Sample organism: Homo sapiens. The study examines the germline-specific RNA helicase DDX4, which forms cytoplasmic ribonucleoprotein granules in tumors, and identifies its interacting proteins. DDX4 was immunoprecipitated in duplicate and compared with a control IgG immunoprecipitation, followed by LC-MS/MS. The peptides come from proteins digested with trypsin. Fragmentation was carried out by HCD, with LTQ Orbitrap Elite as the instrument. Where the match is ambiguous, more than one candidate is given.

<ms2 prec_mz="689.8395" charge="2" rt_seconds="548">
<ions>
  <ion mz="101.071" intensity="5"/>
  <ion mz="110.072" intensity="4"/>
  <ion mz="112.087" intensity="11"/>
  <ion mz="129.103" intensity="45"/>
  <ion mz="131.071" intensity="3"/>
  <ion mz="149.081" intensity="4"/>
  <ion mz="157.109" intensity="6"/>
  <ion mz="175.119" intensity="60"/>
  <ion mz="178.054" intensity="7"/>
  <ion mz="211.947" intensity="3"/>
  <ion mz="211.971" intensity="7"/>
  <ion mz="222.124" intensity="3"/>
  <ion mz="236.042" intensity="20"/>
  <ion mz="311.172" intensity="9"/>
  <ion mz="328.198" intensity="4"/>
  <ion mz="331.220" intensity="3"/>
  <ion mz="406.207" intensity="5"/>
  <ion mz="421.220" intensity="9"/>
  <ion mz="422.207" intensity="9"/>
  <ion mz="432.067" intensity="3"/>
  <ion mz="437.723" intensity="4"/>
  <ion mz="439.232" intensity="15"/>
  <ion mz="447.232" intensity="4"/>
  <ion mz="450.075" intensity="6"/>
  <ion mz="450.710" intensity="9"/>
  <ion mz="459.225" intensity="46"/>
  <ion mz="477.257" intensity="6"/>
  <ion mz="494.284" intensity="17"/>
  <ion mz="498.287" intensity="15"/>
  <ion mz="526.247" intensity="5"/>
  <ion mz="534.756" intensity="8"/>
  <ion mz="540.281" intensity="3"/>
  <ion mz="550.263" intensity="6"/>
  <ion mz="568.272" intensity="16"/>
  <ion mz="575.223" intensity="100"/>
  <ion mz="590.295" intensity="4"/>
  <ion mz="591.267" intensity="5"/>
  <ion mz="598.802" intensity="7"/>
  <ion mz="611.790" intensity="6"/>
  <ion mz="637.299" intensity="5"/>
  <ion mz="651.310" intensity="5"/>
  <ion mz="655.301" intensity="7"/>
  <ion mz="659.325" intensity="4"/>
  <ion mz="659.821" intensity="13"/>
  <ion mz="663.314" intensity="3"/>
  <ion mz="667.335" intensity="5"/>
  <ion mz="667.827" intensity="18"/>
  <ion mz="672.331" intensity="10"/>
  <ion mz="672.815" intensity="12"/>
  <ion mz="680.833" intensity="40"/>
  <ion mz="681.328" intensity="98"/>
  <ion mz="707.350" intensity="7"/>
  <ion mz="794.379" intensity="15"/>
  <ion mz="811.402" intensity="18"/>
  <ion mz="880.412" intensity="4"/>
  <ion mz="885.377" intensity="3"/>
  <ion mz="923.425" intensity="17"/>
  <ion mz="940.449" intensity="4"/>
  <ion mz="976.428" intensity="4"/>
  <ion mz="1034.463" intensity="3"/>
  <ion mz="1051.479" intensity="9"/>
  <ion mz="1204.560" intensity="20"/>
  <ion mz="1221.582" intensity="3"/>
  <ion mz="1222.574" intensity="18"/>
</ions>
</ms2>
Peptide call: (pyro)-QAKQESTEYRR
Probability correct: 99%
Molecular formula: C57H91N19O21
Theoretical neutral mass: 1377.6637 Da
Precursor error: +0.5 ppm
Share of listed intensity explained: 53%
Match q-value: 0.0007
Taxon: Homo sapiens
Precursor neutral mass: 1377.664 Da
Order not shown by the fragments: Q1-A2, T7-E8
Assigned peaks: 101.07 imm(Q); 112.09 imm(R-17); 157.11 y(1)-18; 175.12 y(1); 311.17 b(3); 328.20 internal-AKQ; 331.22 y(2); 406.21 y(6)^2; 421.22 b(4)-18; 422.21 b(4)-17; 439.23 b(4); 477.26 y(3)-17; 494.28 y(3); 526.25 y(8)-17^2; 534.76 y(8)^2; 540.28 a(5); 550.26 b(5)-18; 568.27 b(5); 590.30 y(9)-17^2; 598.80 y(9)^2; 637.30 b(6)-18; 655.30 b(6); 680.83 parent-18^2; 681.33 parent-17^2; 707.35 y(5)-17; 794.38 y(6)-17; 811.40 y(6); 923.43 y(7)-17; 940.45 y(7); 1051.48 y(8)-17; 1204.56 b(10)